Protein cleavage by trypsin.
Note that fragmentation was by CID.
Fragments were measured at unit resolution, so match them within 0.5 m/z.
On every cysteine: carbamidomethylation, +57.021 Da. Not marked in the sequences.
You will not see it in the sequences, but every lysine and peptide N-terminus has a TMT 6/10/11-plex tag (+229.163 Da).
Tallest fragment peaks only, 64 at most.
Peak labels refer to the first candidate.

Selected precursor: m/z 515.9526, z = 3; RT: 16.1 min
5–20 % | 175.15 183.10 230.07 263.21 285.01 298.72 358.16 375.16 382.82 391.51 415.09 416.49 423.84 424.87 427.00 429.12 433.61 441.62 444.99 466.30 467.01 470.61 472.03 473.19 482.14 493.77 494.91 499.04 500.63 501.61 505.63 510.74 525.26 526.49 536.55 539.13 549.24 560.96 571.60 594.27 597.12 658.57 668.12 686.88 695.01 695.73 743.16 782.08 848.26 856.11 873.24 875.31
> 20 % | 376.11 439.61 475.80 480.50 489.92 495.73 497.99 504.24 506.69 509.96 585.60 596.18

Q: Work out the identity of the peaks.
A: y1 at 376.11 | y2 at 539.13 | y3 at 668.12 | y4 at 782.08 | y5++ at 427.00 | y6++ at 475.80 | b3 at 525.26 | b3++ at 263.21 | b4 at 596.18 | b4++ at 298.72 | b6++ at 382.82 | b7++ at 439.61 | b8++ at 504.24 | b9++ at 585.60 | y1-H2O at 358.16 | p-H2O+++ at 509.96 | b4 iso1 at 597.12

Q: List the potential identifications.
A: SHAAPANEYK
Confidence: confident

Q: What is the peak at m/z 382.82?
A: The peak at m/z 382.82 is b6++: the first 6 residues (SHAAPA), charge 2+.